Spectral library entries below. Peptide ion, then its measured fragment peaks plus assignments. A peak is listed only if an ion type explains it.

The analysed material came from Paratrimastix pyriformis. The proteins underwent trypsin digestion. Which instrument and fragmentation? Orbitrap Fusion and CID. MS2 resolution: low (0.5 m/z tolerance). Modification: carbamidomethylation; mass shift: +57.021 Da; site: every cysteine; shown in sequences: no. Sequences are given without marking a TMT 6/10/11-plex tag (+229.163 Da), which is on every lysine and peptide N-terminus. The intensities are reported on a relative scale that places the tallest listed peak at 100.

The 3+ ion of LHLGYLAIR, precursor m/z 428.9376
(136.11,4) [immonium Y]
(175.11,5) [y1]
(240.76,19) [b2^2]
(288.30,9) [y2]
(297.26,19) [b3^2]
(315.30,3) [a1]
(318.21,5) [y5^2]
(325.84,54) [b4^2]
(343.32,10) [b1]
(359.25,41) [y3]
(360.15,3) [y3 M+1]
(403.36,24) [y7^2]
(407.29,44) [b5^2]
(423.10,10) [prec-H2O^3]
(452.46,3) [a2]
(463.78,18) [b6^2]
(472.28,41) [y4 or y8^2]
(480.33,100) [b2]
(481.26,11) [b2 M+1]
(499.29,13) [b7^2]
(593.44,2) [b3]
(635.32,32) [y5]
(636.40,5) [y5 M+1]
(650.40,7) [b4]
(692.58,76) [y6]
(805.62,5) [y7]
(813.44,3) [b5]
Posterior probability: 99%

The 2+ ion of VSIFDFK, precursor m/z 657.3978
(301.31,8) [a1]
(329.33,18) [b1]
(376.41,9) [y1]
(416.26,14) [b2]
(417.21,2) [b2 M+1]
(501.34,5) [a3]
(511.30,4) [b3-H2O]
(523.39,100) [y2]
(524.41,7) [y2 M+1]
(529.35,13) [b3]
(620.37,4) [y3-H2O]
(638.36,13) [y3]
(648.39,18) [prec-H2O^2]
(676.33,8) [b4]
(785.42,24) [y4]
(786.36,2) [y4 M+1]
(791.48,96) [b5]
(898.49,8) [y5]
(938.60,5) [b6]
(985.64,44) [y6]
Posterior probability: 99%

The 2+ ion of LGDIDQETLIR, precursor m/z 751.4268
(315.23,7) [a1]
(343.35,12) [b1]
(400.26,8) [b2]
(502.36,36) [y4]
(515.27,100) [b3]
(628.38,12) [b4]
(631.63,5) [y5]
(742.31,42) [prec-H2O^2]
(759.41,72) [y6]
(871.51,14) [b6]
(874.55,11) [y7]
(972.64,15) [a7]
(987.71,100) [y8]
(1000.61,28) [b7]
(1083.69,11) [b8-H2O]
(1101.68,11) [b8]
(1159.67,30) [y10]
(1160.57,6) [y10 M+1]
(1196.77,5) [b9-H2O]
(1214.85,20) [b9]
(1327.87,21) [b10]
Posterior probability: 99%

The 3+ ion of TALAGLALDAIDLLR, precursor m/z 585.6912
(175.20,12) [y1]
(288.18,25) [y2]
(414.38,99) [b7^2]
(470.98,100) [b8^2]
(515.35,14) [b3]
(516.26,36) [y4]
(517.29,11) [y4 M+1]
(528.55,48) [b9^2]
(564.14,69) [b10^2]
(620.28,46) [b11^2]
(629.47,55) [y5]
(630.38,25) [y5 M+1]
(643.35,23) [b5]
(644.26,8) [b5 M+1]
(678.14,32) [b12^2]
(700.57,54) [y6]
(734.91,39) [b13^2]
(738.52,9) [b6-H2O]
(756.38,34) [b6]
(791.14,71) [b14^2]
(798.50,8) [y7-NH3]
(815.51,45) [y7]
(827.50,35) [b7]
(828.60,12) [b7 M+1]
(928.50,6) [y8]
(999.67,6) [y9]
Posterior probability: 99%

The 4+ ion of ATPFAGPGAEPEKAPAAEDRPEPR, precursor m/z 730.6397
(272.24,16) [y2]
(327.87,5) [y5^2]
(402.27,3) [b2]
(498.27,2) [y4]
(598.08,17) [y14^3]
(646.41,4) [b4]
(647.40,2) [b4 M+1]
(716.25,11) [y18^3]
(774.39,8) [b6]
(775.44,3) [b6 M+1]
(840.51,10) [b21^3 or y22^3]
(883.79,100) [b22^3]
(996.79,2) [y16^2]
(1073.79,2) [y18^2]
(1128.63,4) [b10]
(1129.60,3) [b10 M+1]
(1133.99,9) [b19^2]
Posterior probability: 99%

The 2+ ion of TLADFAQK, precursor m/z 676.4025
(303.31,3) [a1]
(331.29,16) [b1]
(376.32,16) [y1]
(416.36,4) [a2]
(426.30,4) [b2-H2O]
(444.32,17) [b2]
(504.33,17) [y2]
(515.34,19) [b3]
(575.32,17) [y3]
(576.37,2) [y3 M+1]
(630.33,100) [b4]
(631.40,5) [b4 M+1]
(667.50,45) [prec-H2O^2]
(722.45,100) [y4]
(777.42,14) [b5]
(837.49,26) [y5]
(848.49,16) [b6]
(908.54,27) [y6]
(976.59,14) [b7]
(1021.65,20) [y7]
(1022.67,4) [y7 M+1]
Posterior probability: 99%